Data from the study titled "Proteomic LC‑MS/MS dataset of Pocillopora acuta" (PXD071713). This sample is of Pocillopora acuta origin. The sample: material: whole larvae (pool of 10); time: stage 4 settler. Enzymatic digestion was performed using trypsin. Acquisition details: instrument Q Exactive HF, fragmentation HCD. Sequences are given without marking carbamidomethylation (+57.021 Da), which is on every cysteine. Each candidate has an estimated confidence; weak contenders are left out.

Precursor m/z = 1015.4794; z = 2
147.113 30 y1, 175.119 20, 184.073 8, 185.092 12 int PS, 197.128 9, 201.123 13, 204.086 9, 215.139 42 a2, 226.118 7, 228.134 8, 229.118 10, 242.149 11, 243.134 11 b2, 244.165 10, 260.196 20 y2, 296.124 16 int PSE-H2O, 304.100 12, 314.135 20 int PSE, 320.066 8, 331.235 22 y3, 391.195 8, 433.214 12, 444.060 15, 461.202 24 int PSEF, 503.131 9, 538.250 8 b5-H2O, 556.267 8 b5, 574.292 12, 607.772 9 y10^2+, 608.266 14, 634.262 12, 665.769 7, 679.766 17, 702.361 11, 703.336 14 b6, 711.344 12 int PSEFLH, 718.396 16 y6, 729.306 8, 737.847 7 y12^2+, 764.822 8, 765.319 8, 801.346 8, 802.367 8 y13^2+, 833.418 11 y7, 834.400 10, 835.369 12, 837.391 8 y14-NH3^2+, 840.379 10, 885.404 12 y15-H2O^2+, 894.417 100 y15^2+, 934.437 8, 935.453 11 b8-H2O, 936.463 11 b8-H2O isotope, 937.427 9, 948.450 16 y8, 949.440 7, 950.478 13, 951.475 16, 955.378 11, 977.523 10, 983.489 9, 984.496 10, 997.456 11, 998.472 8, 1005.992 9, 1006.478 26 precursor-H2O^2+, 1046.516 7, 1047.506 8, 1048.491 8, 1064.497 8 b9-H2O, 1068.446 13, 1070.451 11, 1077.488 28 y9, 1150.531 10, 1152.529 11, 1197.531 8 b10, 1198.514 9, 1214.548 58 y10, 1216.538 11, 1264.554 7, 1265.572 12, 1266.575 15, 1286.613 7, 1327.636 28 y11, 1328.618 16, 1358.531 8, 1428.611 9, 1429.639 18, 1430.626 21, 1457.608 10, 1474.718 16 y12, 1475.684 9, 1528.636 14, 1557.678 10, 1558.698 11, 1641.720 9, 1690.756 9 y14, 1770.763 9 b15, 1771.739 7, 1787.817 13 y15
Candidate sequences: {"EIPSEFLHEDDQCVAIK": 0.99}
Modified residues: only the fixed ones | Chemical formula: C88H136N22O31S | Calculated monoisotopic mass: 2028.9463 Da | Precursor error: -1.0 ppm | Bonds covered: 13 of 16 | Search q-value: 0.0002 | Precursor neutral mass: 2028.944 Da | Order taken from the database: E1-I2, Q12-V14